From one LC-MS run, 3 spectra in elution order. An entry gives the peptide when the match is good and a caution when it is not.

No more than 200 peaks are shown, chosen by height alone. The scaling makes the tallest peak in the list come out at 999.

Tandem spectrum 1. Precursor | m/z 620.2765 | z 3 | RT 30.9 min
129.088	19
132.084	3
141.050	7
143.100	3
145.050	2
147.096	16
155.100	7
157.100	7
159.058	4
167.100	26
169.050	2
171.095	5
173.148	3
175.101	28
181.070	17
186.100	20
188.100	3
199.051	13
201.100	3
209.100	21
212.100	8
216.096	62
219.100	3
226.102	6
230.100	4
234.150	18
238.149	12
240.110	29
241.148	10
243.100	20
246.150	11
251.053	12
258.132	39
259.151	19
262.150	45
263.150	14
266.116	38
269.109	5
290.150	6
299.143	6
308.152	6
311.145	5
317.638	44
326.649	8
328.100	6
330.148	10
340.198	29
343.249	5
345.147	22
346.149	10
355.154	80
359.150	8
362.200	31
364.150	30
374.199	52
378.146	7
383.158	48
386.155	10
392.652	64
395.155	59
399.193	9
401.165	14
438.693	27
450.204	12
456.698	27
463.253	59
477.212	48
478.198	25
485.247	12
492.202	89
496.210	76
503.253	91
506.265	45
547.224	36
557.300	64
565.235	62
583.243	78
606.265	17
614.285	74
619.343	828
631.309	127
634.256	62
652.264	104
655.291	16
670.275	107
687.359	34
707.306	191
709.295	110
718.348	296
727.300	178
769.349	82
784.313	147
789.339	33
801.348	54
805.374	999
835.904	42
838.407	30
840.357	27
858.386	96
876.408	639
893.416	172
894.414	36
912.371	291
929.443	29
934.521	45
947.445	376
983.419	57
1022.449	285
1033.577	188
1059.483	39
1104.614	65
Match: (cam)-HAETSSGGQAASSQEQAR (confidence 0.30) / HAE(cam)TSSGGQAASSQEQAR (confidence 0.25) / H(cam)AETSSGGQAASSQEQAR (confidence 0.15) / none of these (confidence 0.30)
Fragment annotation (best match):
m/z 246.15: y2 +AR
m/z 503.25: y4 +EQ
m/z 631.31: y5 +Q
m/z 718.35: y6 +S
m/z 805.37: y7 +S
m/z 876.41: y8 +A
m/z 947.45: y9 +A
m/z 496.21: b4
m/z 583.24: b5 +S
m/z 670.28: b6 +S
m/z 727.30: b7 +G
m/z 364.15: b7^2+
m/z 784.31: b8 +G
m/z 912.37: b9 +Q
m/z 456.70: b9^2+
m/z 983.42: b10 +A
m/z 492.20: b10^2+
m/z 485.25: y4-18
m/z 614.29: y5-17
m/z 858.39: y8-18
m/z 929.44: y9-18
m/z 478.20: b4-18
m/z 565.24: b5-18
m/z 652.26: b6-18
m/z 709.30: b7-18
m/z 355.15: b7-18^2+
m/z 188.10: SQ-28 internal
m/z 216.10: SQ internal

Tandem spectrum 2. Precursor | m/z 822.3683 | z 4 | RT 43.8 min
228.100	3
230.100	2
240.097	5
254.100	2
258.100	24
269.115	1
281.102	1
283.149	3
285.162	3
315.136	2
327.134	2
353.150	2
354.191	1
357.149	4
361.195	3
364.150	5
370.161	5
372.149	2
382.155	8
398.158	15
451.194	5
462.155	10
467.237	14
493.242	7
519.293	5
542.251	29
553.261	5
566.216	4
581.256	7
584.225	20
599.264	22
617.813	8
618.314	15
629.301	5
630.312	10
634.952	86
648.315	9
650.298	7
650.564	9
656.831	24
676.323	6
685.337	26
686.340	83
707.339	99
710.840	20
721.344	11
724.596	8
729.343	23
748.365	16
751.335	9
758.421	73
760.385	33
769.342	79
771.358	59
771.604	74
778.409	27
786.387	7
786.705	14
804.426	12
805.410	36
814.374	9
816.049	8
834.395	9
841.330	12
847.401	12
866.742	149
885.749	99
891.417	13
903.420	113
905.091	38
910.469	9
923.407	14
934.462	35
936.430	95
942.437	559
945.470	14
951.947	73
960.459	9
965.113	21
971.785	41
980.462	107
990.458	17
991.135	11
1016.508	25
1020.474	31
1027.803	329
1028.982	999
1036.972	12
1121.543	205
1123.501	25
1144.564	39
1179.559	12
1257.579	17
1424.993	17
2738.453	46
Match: GMP(ox)GSP(ox)GGP(ox)GSDGKPGPP(ox)GSQGESGRP(ox)GPPGPSGPR (confidence 0.10) / GM(ox)P(ox)GSP(ox)GGPGSDGKPGPP(ox)GSQGESGRPGPP(ox)GPSGPR (confidence 0.10) / GM(ox)P(ox)GSP(ox)GGPGSDGKPGPP(ox)GSQGESGRP(ox)GPPGPSGPR (confidence 0.05) / GM(ox)P(ox)GSPGGP(ox)GSDGKPGPP(ox)GSQGESGRP(ox)GPPGPSGPR (confidence 0.05) / none of these (confidence 0.70)
Fragment annotation (best match):
m/z 934.46: y10
m/z 617.81: y13^2+ +SGR
m/z 710.84: y15^2+ +GE
m/z 903.42: y19^2+
m/z 951.95: y20^2+ +P
m/z 980.46: y21^2+ +G
m/z 1028.98: y22^2+ +P
m/z 1121.54: y24^2+ +GK
m/z 834.40: y27^3+ +GSD
m/z 553.26: y6-17
m/z 1020.47: y22-17^2+

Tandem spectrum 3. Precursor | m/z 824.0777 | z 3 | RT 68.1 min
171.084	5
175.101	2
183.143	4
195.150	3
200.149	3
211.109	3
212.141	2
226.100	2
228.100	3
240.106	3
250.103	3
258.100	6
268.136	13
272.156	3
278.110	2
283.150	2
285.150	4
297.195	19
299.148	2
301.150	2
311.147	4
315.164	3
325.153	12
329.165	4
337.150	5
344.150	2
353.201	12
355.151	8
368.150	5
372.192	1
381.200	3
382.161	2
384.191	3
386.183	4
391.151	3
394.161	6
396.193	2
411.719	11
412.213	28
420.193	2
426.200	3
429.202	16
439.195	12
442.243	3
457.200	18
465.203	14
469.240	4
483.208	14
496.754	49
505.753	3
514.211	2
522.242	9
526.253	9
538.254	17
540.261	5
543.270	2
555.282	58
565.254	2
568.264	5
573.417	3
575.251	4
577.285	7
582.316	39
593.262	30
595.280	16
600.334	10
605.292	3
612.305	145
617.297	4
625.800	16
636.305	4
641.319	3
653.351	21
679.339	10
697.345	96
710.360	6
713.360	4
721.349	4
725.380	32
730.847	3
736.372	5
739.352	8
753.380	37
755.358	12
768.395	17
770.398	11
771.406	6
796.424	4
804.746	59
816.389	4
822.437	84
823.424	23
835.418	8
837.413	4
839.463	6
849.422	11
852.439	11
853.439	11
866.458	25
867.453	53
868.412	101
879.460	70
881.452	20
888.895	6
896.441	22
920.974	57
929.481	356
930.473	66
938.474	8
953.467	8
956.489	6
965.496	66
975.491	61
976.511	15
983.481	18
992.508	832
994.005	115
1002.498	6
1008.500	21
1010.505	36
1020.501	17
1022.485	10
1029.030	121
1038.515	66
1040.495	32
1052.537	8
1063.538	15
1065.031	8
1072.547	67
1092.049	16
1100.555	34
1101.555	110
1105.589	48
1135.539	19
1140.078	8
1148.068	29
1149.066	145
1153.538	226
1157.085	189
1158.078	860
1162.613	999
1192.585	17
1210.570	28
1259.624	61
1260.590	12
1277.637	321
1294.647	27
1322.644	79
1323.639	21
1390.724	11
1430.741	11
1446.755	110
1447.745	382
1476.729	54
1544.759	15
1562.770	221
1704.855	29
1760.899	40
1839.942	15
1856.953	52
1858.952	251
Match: GPP(ox)GSAGAP(ox)GKDGLNGLP(ox)GPIGP(ox)P(ox)GPR (confidence 0.35) / GPP(ox)GSAGAP(ox)GKDGLNGLP(ox)GPIGPP(ox)GP(ox)R (confidence 0.35) / none of these (confidence 0.30)
Fragment annotation (best match):
m/z 442.24: y4
m/z 555.28: y5 +P(ox)
m/z 612.31: y6 +G
m/z 725.38: y7 +I
m/z 822.44: y8 +P
m/z 411.72: y8^2+
m/z 879.46: y9 +G
m/z 992.51: y10 +P(ox)
m/z 496.75: y10^2+
m/z 1105.59: y11 +L
m/z 1162.61: y12 +G
m/z 1446.76: y15 +GLN
m/z 930.47: y19^2+
m/z 325.15: b4
m/z 483.21: b6 +SA
m/z 538.25: y5-17
m/z 595.28: y6-17
m/z 975.49: y10-17
m/z 1259.62: y13-17
m/z 1544.76: y16-17
m/z 1065.03: y23-17^2+
m/z 465.20: b6-18
m/z 593.26: b8-18
m/z 730.85: b17-18^2+
m/z 816.39: b19-17^2+
m/z 301.15: GKD internal
m/z 457.20: P(ox)GSAGA internal

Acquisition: Organism: Homo sapiens. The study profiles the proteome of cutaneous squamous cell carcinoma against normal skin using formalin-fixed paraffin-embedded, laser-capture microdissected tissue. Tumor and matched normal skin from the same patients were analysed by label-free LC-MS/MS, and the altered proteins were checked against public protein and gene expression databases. Laser-capture microdissected FFPE tissue was extracted in RapiGest/TEAB with heat, reduced with TCEP, alkylated with iodoacetamide, digested with trypsin and desalted on Oasis HLB. Label-free LC-MS/MS was run on an LTQ Orbitrap. Sample conditions: material: skin tissue, formalin-fixed paraffin-embedded, laser-capture microdissected; clinical group: normal skin. Proteins were proteolysed with trypsin. Instrument = LTQ Orbitrap.